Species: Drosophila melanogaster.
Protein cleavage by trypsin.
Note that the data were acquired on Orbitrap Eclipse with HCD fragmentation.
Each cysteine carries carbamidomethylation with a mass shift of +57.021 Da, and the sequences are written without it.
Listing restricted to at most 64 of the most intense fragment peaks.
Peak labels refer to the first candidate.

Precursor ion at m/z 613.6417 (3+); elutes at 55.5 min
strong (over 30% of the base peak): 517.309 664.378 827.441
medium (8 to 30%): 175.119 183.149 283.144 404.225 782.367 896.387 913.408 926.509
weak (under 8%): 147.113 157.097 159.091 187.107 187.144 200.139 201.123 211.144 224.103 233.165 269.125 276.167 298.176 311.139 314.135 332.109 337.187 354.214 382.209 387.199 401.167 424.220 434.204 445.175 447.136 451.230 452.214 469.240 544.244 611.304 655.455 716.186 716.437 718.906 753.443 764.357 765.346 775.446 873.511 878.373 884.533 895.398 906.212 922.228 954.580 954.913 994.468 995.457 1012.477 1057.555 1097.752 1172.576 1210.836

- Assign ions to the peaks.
  y6 at 827.441, y5 at 664.378, y4 at 517.309, b8 at 782.367, y3 at 404.225, y7 at 926.509, b9 at 913.408, internal-PI-28 at 183.149, internal-YF-28 at 283.144, y1 at 175.119, b9-17 at 896.387, internal-SPTD at 401.167, b10 at 1012.477, b9-18 at 895.398, internal-YF at 311.139, b5-17 at 452.214, internal-PTD at 314.135, y2 at 276.167, b5 at 469.240, internal-PI at 211.144, internal-IS at 201.123, b4 at 382.209, internal-PTDM at 445.175, a4 at 354.214, b10-17 at 995.457, b8-18 at 764.357, internal-PISPTD at 611.304, b8-17 at 765.346, b5-18 at 451.230, b3 at 269.125, internal-PIS at 298.176, y3-17 at 387.199, internal-PTDMV at 544.244, b10-18 at 994.468, y9 at 1172.576, y8 at 1057.555, internal-YFI at 424.220

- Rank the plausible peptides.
  NGPISPTDMVYFIQTR [99%]

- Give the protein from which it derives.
  Jabba, isoform C (Jabba, B7YZK5), residues 114 to 129 (not unique: other genes encoding it, 1).

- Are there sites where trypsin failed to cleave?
  It has none.